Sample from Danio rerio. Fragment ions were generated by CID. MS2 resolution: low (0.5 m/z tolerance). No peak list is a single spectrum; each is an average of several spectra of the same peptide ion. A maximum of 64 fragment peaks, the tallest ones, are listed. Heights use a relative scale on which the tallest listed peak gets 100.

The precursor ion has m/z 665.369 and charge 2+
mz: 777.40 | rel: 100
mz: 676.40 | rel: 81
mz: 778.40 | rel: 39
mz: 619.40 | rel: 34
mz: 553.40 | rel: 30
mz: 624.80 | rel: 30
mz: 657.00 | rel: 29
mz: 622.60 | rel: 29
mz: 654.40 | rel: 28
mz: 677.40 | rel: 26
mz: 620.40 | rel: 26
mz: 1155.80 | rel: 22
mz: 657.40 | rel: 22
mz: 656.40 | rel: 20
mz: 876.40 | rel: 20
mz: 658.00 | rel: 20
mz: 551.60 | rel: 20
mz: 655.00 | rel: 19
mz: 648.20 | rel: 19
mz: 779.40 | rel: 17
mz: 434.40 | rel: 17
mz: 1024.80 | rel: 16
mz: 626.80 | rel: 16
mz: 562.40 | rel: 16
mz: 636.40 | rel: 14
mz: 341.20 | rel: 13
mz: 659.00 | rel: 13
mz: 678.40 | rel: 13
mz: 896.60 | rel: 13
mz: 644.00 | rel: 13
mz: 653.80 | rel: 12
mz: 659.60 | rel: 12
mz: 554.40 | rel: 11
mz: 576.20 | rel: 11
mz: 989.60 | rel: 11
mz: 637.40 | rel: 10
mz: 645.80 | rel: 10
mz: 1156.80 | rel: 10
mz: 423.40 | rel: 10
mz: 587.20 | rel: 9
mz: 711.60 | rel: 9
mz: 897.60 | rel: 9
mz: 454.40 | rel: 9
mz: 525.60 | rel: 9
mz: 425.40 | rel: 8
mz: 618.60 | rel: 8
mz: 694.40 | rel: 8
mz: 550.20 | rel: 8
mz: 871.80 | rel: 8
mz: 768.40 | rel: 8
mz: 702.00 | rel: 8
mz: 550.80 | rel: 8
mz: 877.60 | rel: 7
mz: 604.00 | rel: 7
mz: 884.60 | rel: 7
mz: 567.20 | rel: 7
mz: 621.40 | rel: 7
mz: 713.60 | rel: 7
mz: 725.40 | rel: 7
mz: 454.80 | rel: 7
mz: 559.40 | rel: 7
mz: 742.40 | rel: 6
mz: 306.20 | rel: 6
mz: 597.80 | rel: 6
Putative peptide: VLQLVTGGQQMR
Match confidence: 99%
Also possible: n/a
PTMs: none
Calculated mass: 1328.7235 Da
Share of listed intensity explained: 56%
Bond coverage: 10 of 11
Order not fixed by the main ion series: V1-L2
Fragment annotation: 306.20 (y2 +MR) | 434.40 (y3 +Q) | 562.40 (y4 +Q) | 619.40 (y5 +G) | 676.40 (y6 +G) | 777.40 (y7 +T) | 876.40 (y8 +V) | 989.60 (y9 +L) | 559.40 (y10^2 +Q) | 341.20 (b3 +VLQ) | 454.40 (b4 +L) | 553.40 (b5 +V) | 654.40 (b6 +T) | 711.60 (b7 +G) | 768.40 (b8 +G) | 896.60 (b9 +Q) | 1024.80 (b10 +Q) | 1155.80 (b11 +M) | 636.40 (b6-18) | 694.40 (b7-17) | 525.60 (a5) | 656.40 (precursor-18^2) | 554.40 (b5 iso1) | 677.40 (y6 iso1) | 778.40 (y7 iso1) | 877.60 (y8 iso1) | 897.60 (b9 iso1) | 1156.80 (b11 iso1)